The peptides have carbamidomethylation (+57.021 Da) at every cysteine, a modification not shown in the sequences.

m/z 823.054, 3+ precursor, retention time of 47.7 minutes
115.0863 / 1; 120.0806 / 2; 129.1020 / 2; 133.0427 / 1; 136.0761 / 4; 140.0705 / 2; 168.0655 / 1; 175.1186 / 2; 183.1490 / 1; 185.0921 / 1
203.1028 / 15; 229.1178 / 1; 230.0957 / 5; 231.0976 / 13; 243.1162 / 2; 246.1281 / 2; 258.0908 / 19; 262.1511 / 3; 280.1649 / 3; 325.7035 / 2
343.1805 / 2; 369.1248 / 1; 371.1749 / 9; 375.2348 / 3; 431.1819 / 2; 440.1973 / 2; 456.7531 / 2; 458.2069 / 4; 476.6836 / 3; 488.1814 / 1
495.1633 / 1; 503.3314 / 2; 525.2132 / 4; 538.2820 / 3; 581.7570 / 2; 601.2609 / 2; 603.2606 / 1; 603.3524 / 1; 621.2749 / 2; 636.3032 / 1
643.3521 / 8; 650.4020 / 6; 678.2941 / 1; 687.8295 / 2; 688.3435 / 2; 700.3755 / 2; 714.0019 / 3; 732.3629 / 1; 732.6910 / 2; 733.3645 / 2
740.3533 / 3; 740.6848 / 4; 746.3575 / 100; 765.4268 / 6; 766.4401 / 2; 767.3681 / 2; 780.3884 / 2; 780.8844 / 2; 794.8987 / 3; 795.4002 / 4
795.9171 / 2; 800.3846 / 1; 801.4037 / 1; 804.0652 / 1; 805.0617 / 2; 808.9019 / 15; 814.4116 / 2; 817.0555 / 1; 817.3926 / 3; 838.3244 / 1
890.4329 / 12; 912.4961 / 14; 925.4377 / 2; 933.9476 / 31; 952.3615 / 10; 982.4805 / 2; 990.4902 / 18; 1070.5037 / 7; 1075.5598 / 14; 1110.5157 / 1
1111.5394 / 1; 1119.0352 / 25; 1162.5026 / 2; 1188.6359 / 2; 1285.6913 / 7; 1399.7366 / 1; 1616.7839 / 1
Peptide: TEPCISYGCNPLYFDFKLSR
Match confidence: 99%
Chemical formula: C111H163N27O33S2
Precursor neutral mass: 2466.140 Da
Peaks accounted for: 746.3575 = y18(3+), 933.9476 = y15(2+), 1119.0352 = y18(2+), 258.0908 = internal PC, 990.4902 = y16(2+), 203.1028 = a2, 808.9019 = y13(2+), 912.4961 = y7, 1075.5598 = y8, 231.0976 = b2, 890.4329 = y14(2+), 371.1749 = internal PCI, 643.3521 = y10(2+), 1285.6913 = y10, 1070.5037 = y17(2+), 650.4020 = y5, 765.4268 = y6, 230.0957 = internal PC-CO, 136.0761 = imm(Y), 458.2069 = internal PCIS, 817.3926 = p-H2O(3+) 13C, 375.2348 = y3, 538.2820 = y8(2+), 262.1511 = y2, 714.0019 = y17(3+), 780.8844 = y12(2+) 13C, 700.3755 = y11(2+), 621.2749 = internal PCISY, 925.4377 = y15-NH3(2+), 456.7531 = y7(2+), 780.3884 = y12(2+), 601.2609 = b5, 325.7035 = y5(2+), 503.3314 = y4, 1188.6359 = y9, 175.1186 = y1, 120.0806 = imm(F), 488.1814 = b4, 1399.7366 = y11, 800.3846 = y13-NH3(2+), 678.2941 = internal PCISYG, 817.0555 = p-H2O(3+), 1110.5157 = y18-NH3(2+), 133.0427 = imm(C(cam)), 495.1633 = internal YGCN, 1616.7839 = y13, 636.3032 = internal PLYFD

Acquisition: Sample details: run type: standard. Precursor fragmentation: HCD. Material: synthetic peptides.